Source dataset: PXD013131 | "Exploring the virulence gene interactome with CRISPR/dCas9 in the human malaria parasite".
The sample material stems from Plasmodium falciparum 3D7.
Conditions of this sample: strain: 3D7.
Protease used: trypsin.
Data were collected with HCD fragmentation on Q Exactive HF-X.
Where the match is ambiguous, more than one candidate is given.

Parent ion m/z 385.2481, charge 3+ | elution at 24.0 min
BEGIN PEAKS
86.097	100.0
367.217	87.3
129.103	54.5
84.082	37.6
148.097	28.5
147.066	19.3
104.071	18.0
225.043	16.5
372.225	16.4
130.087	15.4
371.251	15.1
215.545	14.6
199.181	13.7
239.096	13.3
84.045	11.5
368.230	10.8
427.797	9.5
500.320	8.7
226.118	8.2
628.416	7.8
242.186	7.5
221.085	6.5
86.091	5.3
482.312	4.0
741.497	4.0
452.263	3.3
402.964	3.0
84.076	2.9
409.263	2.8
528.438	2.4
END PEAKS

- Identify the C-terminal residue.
  That is lysine (K).

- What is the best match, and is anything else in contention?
  EGLILKKPQK 99%

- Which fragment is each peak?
  84.05: imm E-18; 84.08: imm K-17; 86.10: imm L/I; 129.10: y(1)-18; 130.09: y(1)-17; 371.25: y(6)^2; 372.23: y(3); 427.80: y(7)^2; 482.31: y(4)-18; 500.32: y(4); 628.42: y(5); 741.50: y(6)

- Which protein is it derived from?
  60S ribosomal protein L19 (PF3D7_0614500, C6KSY6), residues 46 to 55.